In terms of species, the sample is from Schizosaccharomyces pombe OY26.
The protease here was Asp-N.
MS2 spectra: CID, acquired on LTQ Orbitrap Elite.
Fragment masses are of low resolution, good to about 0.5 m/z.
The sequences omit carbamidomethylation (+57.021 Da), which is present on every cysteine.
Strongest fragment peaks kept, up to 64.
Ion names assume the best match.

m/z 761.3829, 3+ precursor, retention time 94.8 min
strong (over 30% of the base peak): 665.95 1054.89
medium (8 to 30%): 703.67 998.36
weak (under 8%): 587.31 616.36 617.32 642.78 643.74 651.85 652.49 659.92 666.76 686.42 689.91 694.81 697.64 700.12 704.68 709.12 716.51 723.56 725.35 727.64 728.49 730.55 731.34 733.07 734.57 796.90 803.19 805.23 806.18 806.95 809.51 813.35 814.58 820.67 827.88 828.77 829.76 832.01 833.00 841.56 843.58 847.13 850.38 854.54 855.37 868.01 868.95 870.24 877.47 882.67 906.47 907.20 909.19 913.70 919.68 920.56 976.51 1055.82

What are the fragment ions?
1054.89 → b19++
665.95 → b18+++
703.67 → b19+++
998.36 → b18++
616.36 → b12++
689.91 → b13++

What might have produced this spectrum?
DQGARTTPSFVAFTETERLVG (0.98)

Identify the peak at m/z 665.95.
That peak, m/z 665.95, is b18+++: the first 18 residues (DQGARTTPSFVAFTETER), charge 3+.

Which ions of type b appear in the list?
b12, b13, b18 and b19.

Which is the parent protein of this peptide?
Ribosome-associated molecular chaperone sks2 (sks2, Q10284), residues 34 to 54.